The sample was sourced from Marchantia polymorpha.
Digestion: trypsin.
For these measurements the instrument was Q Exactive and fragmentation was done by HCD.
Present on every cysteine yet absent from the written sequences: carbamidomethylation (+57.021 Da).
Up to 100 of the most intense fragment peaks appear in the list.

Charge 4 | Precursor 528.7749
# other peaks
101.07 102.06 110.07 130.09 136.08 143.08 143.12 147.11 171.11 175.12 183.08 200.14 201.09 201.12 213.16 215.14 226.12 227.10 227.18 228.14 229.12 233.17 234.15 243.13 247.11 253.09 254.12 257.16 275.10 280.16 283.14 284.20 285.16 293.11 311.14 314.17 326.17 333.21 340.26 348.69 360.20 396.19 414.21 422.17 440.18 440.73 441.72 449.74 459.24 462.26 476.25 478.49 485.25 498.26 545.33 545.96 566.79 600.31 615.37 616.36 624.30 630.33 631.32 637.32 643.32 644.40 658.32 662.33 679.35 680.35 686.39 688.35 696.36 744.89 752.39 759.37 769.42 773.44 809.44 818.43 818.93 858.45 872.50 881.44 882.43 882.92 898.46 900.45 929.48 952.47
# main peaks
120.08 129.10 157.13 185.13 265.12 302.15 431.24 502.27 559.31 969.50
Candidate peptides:
* AIEYFLKDHLGEHPEVSK (very strong, 99%)
Mass error: +0.8 ppm; Cleavages seen: 14 of 17; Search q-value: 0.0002; Protein match: Adenylosuccinate lyase (AXG93_2752s1670, A0A176VV32); Neutral mass: 2111.070 Da
Peak annotations: [(102.06, "immonium E"), (110.07, "immonium H"), (120.08, "immonium F"), (129.10, "y1-H2O"), (130.09, "y1-NH3"), (136.08, "immonium Y"), (147.11, "y1"), (157.13, "a2"), (185.13, "b2"), (234.15, "y2"), (280.16, "y5²⁺"), (314.17, "b3"), (326.17, "internal PEV"), (333.21, "y3"), (348.69, "y6²⁺"), (422.17, "internal EYF-H2O"), (440.18, "internal EYF"), (441.72, "y8²⁺"), (459.24, "y12³⁺"), (462.26, "y4"), (498.26, "y9²⁺"), (545.96, "y14³⁺"), (559.31, "y5"), (566.79, "y10²⁺"), (600.31, "y15³⁺"), (624.30, "b5"), (643.32, "y16³⁺"), (679.35, "y6-NH3"), (688.35, "y12²⁺"), (696.36, "y6"), (744.89, "y13²⁺"), (818.43, "y14²⁺"), (818.93, "y14²⁺ iso1"), (881.44, "b15-H2O²⁺"), (882.43, "y8")]
Likely interfering peptide: QLRLEEEAIAAANR/3 at m/z 528.62, with y1 175.12, y3 360.20, y4 431.24, y5 502.27, y7 686.39, b6 769.42, b7 898.46, b8 969.50